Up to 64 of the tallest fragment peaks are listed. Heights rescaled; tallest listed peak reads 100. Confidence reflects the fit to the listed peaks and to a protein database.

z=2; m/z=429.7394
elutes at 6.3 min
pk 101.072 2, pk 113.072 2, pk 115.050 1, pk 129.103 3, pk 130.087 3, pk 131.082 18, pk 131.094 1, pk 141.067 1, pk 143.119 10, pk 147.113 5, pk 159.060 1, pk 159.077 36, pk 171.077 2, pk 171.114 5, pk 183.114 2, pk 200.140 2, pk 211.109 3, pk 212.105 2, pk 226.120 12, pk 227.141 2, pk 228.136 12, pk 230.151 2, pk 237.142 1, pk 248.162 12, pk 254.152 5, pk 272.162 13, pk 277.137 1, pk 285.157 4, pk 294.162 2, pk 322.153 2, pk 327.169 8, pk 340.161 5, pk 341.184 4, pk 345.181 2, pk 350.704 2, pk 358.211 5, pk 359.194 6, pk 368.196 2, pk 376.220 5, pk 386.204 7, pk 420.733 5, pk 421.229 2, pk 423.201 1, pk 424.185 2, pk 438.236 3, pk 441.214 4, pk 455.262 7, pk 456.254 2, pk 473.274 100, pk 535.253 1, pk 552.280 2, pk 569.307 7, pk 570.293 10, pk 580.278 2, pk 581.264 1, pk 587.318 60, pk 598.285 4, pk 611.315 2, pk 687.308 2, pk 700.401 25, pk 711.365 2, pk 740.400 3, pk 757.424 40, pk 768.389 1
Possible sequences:
#1 TGLNPQTK 0.99
Modified residues: none; Theoretical neutral mass: 857.4607 Da; Mass error: +4.1 ppm; Intensity explained: 90%; Backbone bonds with an ion: 7 of 7; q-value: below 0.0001; Taxon: Acididesulfobacillus acetoxydans; Order not fixed by the main ion series: none
Identified fragments:
473.27 → y4+
587.32 → y5+
757.42 → y7+
159.08 → b2+
700.40 → y6+
131.08 → a2+
272.16 → b3+
248.16 → y2+
228.14 → y4-H2O++
226.12 → internal PQ
143.12 → internal GL-CO
570.29 → y5-NH3+
327.17 → internal PQT
569.31 → y5-H2O+
455.26 → y4-H2O+
386.20 → b4+
359.19 → y3-NH3+
358.21 → y3-H2O+
147.11 → y1+
254.15 → b3-H2O+
376.22 → y3+
420.73 → p-H2O++
171.11 → internal GL
340.16 → internal NPQ
285.16 → y5-H2O++
441.21 → internal NPQT
129.10 → y1-H2O+
130.09 → y1-NH3+
740.40 → y7-NH3+
421.23 → p-NH3++
230.15 → y2-H2O+
350.70 → y6++
294.16 → y5++
368.20 → b4-H2O+
212.11 → internal NP
101.07 → Imm-Q
611.32 → b6+
141.07 → b2-H2O+
237.14 → y4++

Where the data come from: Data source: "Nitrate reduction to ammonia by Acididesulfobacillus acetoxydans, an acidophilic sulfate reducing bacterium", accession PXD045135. The specimen is from Acididesulfobacillus acetoxydans. enzyme=trypsin. Fragmentation by HCD; spectra measured on Orbitrap Exploris 480.